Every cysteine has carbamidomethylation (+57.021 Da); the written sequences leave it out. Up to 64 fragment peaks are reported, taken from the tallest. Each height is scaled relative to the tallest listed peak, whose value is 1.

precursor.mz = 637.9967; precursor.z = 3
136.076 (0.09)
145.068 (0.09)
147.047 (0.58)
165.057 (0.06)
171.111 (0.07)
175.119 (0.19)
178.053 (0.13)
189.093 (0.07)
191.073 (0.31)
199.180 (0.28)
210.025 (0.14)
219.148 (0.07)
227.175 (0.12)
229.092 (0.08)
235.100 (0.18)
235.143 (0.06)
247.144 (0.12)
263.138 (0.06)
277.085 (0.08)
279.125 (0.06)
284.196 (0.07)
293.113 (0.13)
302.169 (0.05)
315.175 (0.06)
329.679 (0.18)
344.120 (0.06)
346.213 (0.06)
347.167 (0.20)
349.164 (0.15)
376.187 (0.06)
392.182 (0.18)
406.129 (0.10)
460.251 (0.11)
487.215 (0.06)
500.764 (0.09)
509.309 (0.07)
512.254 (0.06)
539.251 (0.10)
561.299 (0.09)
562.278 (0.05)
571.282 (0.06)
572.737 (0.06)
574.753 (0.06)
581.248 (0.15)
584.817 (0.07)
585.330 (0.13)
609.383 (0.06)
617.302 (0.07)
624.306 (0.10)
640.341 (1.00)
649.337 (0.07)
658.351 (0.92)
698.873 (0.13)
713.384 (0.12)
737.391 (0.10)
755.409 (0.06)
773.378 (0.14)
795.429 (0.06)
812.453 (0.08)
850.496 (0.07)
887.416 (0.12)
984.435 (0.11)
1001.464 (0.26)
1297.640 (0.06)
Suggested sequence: LINSVADVVNNDPTIGDR - very strong
Modified residues: none
Bonds covered: 11 of 17
Protein: Glycogen phosphorylase (glgP, P73511)
Position in protein: 621-638
Taxon: Synechocystis sp.
Observed mass: 1910.968 Da
Peaks accounted for: [(171.111, "VA internal"), (175.119, "y1"), (199.180, "a2"), (227.175, "b2"), (229.092, "NN internal"), (329.679, "y6++"), (344.120, "NND internal"), (347.167, "y3"), (460.251, "y4"), (509.309, "b5-H2O"), (561.299, "y5"), (640.341, "y6-H2O"), (658.351, "y6"), (713.384, "b7"), (773.378, "y7"), (795.429, "b8-NH3"), (812.453, "b8"), (887.416, "y8"), (984.435, "y9-NH3"), (1001.464, "y9")]

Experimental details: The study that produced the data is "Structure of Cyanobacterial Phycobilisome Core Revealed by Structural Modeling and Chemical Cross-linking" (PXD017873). Sample: Synechocystis sp. PCC 6803 substr. GT-S. Sample conditions: treatment: BS3 chemical cross-linking. enzyme=trypsin. Instrument = Q Exactive HF.